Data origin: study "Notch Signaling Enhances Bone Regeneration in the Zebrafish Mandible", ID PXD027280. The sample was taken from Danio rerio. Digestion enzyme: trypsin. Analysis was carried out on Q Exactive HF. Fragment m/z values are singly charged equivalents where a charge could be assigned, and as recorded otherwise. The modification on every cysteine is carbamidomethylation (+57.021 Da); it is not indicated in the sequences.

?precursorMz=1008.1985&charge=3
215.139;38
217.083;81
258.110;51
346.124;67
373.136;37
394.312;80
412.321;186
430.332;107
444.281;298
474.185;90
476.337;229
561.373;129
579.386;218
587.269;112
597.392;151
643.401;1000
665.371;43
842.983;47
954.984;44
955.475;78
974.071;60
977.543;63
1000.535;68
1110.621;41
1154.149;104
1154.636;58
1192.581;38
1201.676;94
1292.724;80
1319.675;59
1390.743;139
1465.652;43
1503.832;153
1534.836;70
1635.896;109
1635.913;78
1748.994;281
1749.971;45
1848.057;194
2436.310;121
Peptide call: TDEQLESCLVVLTNQGELHVISLPSIK
Posterior probability: 90%
Molecular formula: C131H220N34O45S
Monoisotopic mass: 3021.5693 Da
Share of listed intensity explained: 33%
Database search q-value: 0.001
Protein: LLGL scribble cell polarity complex component 2 (llgl2, Q7SZE3)
Location: 852-878
Organism: Danio rerio
Fragment matches:
b(2)	217.083
b(3)	346.124
internal-DEQ	373.136
y(4)	444.281
b(4)	474.185
b(5)	587.269
y(18)²⁺	974.071
y(20)²⁺	1110.621
y(21)²⁺	1154.149
y(14)	1534.836
y(15)	1635.913
y(16)	1748.994
y(17)	1848.057
y(22)	2436.310